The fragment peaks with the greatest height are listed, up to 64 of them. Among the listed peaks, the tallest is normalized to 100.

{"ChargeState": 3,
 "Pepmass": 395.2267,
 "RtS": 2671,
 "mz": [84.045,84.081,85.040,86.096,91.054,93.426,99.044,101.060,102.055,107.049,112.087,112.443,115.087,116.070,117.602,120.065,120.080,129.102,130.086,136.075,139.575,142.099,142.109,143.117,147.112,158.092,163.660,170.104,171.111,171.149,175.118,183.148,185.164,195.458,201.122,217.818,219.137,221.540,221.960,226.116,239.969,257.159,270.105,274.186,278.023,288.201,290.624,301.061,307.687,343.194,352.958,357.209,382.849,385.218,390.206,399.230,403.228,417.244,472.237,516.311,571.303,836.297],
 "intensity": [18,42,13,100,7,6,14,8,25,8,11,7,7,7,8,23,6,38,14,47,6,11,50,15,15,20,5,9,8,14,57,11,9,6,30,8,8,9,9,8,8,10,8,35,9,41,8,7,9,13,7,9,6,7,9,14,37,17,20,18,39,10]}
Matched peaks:
175.118: y1+
274.186: y2+
403.228: y3+
516.311: y4+
357.209: b3+
472.237: b4+
571.303: b5+
158.092: y1-NH3+
257.159: y2-NH3+
385.218: y3-H2O+
170.104: b3-H2O++
201.122: a2+
343.194: int(KDV)
84.045: imm E-H2O
84.081: imm K-NH3
86.096: imm L/I
102.055: imm E
112.087: imm R-NH3
Likeliest peptide: DLKDVPIEVR
Match probability: 99%
Chemical formula: C52H90N14O17; Error: -2.2 ppm; Intensity explained: 47%; Cleavages seen: 7 of 9; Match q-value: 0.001; Source protein: Lon protease (lon, A0A0K2GCP9); Position in protein: 748-757; Protein's organism: Nitrospira moscoviensis; Precursor neutral mass: 1182.658 Da; Order taken from the database: D1-K3

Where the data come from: This sample is of Nitrospira moscoviensis origin. Experimental condition: run type: fraction series; strain: M-1; genome: NZ_CP011801.1; material: cells; medium: NOB mineral salts medium with nitrite; setting: membrane bioreactor, steady state; extract: soluble protein fraction, high pH reversed-phase fractionated; fraction: high pH fraction 2. Proteins were cut into peptides with trypsin. MS instrument: Q Exactive.